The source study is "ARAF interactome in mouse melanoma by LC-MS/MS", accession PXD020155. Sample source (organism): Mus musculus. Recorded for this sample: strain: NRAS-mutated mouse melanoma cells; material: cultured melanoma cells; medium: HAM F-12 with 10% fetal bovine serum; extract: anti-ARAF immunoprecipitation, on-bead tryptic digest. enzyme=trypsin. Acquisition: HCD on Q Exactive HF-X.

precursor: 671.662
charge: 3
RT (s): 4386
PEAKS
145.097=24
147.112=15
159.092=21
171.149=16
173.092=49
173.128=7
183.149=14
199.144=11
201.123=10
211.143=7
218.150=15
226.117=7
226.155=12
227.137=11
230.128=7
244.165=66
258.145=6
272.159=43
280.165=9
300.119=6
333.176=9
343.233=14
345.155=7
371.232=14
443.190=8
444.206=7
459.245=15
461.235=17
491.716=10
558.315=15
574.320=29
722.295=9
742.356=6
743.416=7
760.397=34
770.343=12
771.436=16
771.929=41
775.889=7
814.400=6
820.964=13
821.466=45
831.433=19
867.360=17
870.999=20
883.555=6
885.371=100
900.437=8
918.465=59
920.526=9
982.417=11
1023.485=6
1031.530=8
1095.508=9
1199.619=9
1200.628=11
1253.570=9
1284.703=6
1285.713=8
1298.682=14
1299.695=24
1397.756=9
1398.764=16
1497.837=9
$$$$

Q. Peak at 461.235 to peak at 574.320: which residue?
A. With a residue mass of 113.084, leucine or isoleucine (L/I) matches the gap of 113.085.

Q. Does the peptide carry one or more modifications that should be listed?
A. No, none.

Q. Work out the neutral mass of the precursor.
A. The m/z less the proton mass (1.00728), all multiplied by 3, is 2011.964 Da.

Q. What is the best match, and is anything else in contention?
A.
1. YYRESADPLSAWLQDAK (high)

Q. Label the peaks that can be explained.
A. 885.371 [b(7)], 918.465 [y(8)], 272.159 [int LSA], 760.397 [y(6)], 574.320 [y(5)], 159.092 [imm(W)], 831.433 [y(7)], 867.360 [b(7)-H2O], 461.235 [y(4)], 218.150 [y(2)], 147.112 [y(1)], 770.343 [b(6)], 982.417 [b(8)], 491.716 [b(8)++], 201.123 [y(2)-NH3], 1095.508 [b(9)], 1253.570 [b(11)], 333.176 [y(3)], 443.190 [b(7)++], 444.206 [y(4)-NH3], 345.155 [int SAW], 814.400 [y(7)-NH3]

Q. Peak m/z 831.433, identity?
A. Peak at m/z 831.433, assigned y(7): the last 7 residues (AWLQDAK), charge 1+.